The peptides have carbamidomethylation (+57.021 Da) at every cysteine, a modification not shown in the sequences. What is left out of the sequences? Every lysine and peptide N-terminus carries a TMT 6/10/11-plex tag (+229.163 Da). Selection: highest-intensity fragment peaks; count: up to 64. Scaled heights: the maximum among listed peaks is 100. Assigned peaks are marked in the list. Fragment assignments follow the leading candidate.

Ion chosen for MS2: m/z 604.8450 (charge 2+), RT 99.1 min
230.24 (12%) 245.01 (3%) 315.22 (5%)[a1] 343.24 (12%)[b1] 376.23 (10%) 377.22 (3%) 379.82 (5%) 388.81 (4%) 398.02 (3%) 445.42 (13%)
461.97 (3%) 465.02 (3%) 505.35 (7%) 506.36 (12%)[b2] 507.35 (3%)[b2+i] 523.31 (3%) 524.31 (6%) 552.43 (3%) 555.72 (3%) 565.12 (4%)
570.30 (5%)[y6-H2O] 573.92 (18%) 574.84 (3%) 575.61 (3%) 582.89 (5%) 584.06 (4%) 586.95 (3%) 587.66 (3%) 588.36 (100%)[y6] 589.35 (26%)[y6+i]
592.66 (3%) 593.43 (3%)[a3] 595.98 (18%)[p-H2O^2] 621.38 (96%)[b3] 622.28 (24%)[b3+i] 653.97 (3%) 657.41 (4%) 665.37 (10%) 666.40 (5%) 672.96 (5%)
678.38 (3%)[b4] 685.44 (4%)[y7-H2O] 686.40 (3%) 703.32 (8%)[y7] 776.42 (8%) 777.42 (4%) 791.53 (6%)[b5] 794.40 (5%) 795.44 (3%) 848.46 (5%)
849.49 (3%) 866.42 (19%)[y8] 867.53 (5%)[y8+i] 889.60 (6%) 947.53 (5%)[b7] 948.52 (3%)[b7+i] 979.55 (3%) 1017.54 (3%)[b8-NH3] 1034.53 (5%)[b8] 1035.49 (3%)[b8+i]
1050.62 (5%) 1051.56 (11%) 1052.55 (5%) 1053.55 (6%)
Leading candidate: IYN(+0.98)GIGVSR
Conf.: confident, 99%
PTMs: deamidation on N3
Formula: C51[13C]4H90N13[15N]O16
Monoisotopic mass: 1207.6764 Da
Intensity explained: 63%
Bonds covered: 7 of 8
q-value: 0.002
Measured neutral mass: 1207.675 Da
Order not fixed by the main ion series: G6-V7

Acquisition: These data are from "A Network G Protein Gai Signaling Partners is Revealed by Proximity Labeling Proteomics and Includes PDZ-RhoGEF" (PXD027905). Sample source (organism): Homo sapiens. The sample was digested using trypsin. Instrument used: Orbitrap Fusion. Fragmentation used: CID. Fragment tolerance: 0.5 m/z.